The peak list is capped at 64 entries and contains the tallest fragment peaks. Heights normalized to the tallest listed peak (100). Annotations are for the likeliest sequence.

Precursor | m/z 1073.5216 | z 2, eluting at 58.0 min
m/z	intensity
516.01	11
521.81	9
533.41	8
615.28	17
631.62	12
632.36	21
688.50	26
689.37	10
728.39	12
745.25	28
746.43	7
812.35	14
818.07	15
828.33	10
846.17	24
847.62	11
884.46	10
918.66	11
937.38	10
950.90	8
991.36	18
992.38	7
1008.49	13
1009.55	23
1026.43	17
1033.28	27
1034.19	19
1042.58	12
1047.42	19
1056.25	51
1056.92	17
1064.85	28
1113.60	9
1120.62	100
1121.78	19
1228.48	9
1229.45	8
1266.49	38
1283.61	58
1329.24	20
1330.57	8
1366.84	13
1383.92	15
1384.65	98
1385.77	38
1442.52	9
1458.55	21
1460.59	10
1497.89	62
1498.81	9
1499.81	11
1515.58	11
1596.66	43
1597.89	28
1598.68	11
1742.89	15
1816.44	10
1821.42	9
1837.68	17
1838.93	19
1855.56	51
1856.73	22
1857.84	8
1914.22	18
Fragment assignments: 533.41 b5-NH3; 632.36 b6-NH3; 688.50 y7; 689.37 y7 iso1; 745.25 b7-NH3; 746.43 b7-NH3 iso1; 846.17 b8-NH3; 918.66 y9; 1008.49 b9-H2O; 1009.55 b9-NH3; 1026.43 b9; 1033.28 y10; 1034.19 y10 iso1; 1113.60 b10; 1120.62 y11; 1121.78 y11 iso1; 1228.48 b11; 1229.45 b11 iso1; 1266.49 y12-NH3; 1283.61 y12; 1384.65 y13; 1385.77 y13 iso1; 1458.55 b13; 1497.89 y14; 1498.81 y14 iso1; 1515.58 b14; 1596.66 y15; 1742.89 b16 or y16-NH3; 1837.68 b17-H2O; 1855.56 b17; 1856.73 b17 iso1
Leading candidate: NNTGYVLTYSDTEGNIIGSK
Posterior probability: 0.99
Calculated monoisotopic mass: 2145.0226 Da; Matched intensity: 64%; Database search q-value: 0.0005; Species: Butyrivibrio fibrisolvens; Precursor neutral mass: 2145.029 Da; Stretches of unproven order: N1-Y5, T12-E13, N15-I17, G18-K20

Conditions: Peptides were produced with trypsin as the protease. The method of fragmentation was CID. Fragment m/z values are accurate only to about 0.5.